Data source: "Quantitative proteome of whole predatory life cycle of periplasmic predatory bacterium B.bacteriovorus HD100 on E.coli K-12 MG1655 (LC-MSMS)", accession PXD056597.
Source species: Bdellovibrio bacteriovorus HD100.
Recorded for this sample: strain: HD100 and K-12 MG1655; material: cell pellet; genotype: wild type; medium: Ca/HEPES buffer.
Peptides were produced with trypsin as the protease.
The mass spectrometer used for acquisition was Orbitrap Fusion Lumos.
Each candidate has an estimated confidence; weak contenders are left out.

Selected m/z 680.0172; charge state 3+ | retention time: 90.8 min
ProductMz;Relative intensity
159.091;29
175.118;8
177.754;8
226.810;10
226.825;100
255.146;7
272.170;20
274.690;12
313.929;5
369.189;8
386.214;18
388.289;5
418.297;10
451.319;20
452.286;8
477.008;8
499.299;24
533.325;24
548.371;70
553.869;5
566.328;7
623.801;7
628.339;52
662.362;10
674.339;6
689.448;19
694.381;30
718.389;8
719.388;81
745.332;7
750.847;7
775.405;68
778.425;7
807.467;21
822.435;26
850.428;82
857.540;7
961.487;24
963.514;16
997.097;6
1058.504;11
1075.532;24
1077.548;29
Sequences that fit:
1. (tmtpro)-LDEGMLNWFELNPR	99%
PTMs: a TMTpro tag on the N-terminus; Molecular formula: C86[13C]7H141N21[15N]2O26S; Precursor error: -0.8 ppm; Explained intensity: 61%; Source protein: Putative helicase/SNF2 family domain protein (Bd1666, Q6MMG5); Taxon: Bdellovibrio bacteriovorus; Measured neutral mass: 2037.030 Da
Peak labels: 159.091 is imm W; 175.118 is y1; 255.146 is y2-NH3; 272.170 is y2; 369.189 is y3-NH3; 386.214 is y3; 418.297 is b1; 499.299 is y4; 533.325 is b2; 628.339 is y5; 662.362 is b3; 674.339 is prec-NH3 3+; 719.388 is b4; 775.405 is y6; 822.435 is a5; 850.428 is b5; 961.487 is y7; 963.514 is b6; 1058.504 is y8-NH3; 1075.532 is y8; 1077.548 is b7